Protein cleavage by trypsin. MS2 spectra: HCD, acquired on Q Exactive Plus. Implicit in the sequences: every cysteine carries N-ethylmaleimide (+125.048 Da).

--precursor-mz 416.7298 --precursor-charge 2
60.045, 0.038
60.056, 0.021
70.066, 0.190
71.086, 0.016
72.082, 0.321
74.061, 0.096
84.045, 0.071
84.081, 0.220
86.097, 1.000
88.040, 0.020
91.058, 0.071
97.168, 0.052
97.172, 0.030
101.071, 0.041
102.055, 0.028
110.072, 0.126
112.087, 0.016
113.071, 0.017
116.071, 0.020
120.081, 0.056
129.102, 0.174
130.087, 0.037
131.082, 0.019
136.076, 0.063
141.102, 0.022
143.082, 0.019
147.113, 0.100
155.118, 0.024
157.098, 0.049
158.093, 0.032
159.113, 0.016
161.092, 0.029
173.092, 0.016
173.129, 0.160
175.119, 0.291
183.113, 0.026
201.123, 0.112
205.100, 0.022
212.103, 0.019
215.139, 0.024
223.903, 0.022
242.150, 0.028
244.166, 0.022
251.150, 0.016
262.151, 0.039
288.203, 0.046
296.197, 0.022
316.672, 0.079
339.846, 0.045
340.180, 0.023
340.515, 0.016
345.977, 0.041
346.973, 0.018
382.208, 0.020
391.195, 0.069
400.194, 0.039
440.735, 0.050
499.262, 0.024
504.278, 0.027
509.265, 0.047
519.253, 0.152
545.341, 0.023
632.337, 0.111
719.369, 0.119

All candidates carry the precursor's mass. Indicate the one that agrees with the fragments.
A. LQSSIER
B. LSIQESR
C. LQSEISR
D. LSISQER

(B)
Compare the matched b and y ions: 4 for A, 8 for B, 5 for C and 6 for D.

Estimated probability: 0.99
Explained peaks:
y(1)	175.12
y(2)	262.15
y(3)	391.20
y(4)	519.25
y(5)	632.34
y(5)^2	316.67
y(6)	719.37
b(2)	201.12
y(1)-NH3	158.09
b(2)-H2O	183.11
b(3)-H2O	296.20
a(2)	173.13
IQ internal	242.15
imm. S	60.05
imm. E-H2O	84.05
imm. L/I	86.10
imm. Q	101.07
imm. E	102.06
imm. R-NH3	112.09